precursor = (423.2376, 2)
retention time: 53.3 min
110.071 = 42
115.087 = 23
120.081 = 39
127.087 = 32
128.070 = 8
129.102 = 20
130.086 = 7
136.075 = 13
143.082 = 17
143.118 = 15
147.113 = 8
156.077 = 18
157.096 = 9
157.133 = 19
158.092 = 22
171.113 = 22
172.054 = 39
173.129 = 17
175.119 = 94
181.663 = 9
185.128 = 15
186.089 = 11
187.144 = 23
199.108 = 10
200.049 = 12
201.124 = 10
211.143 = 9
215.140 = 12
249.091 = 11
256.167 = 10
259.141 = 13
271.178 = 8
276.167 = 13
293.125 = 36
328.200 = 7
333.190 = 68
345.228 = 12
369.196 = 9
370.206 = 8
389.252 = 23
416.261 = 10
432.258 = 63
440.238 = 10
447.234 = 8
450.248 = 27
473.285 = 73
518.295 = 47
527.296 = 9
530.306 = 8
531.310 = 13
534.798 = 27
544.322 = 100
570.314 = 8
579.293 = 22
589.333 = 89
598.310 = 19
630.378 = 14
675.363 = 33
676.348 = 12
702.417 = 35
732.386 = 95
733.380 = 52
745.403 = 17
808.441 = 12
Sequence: LGMAGAGLR (almost certain)
PTMs: none
Formula: C35H64N12O10S
Monoisotopic mass: 844.4589 Da
Precursor error: +2.1 ppm
Bonds covered: 7 of 8
Precursor neutral mass: 844.461 Da
What each peak is:
a2	143.118
y1-NH3	158.092
b2	171.113
y1	175.119
int. GAG	186.089
y2-NH3	271.178
y3-NH3	328.200
y3	345.228
y4	416.261
y5	473.285
y6-NH3	527.296
y6	544.322
y7	675.363
y8	732.386

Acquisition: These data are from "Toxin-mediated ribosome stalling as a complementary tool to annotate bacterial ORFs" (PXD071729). The sample was obtained from Mycobacterium tuberculosis H37Rv. The protein sample was treated with trypsin for digestion. Measured on Orbitrap Eclipse.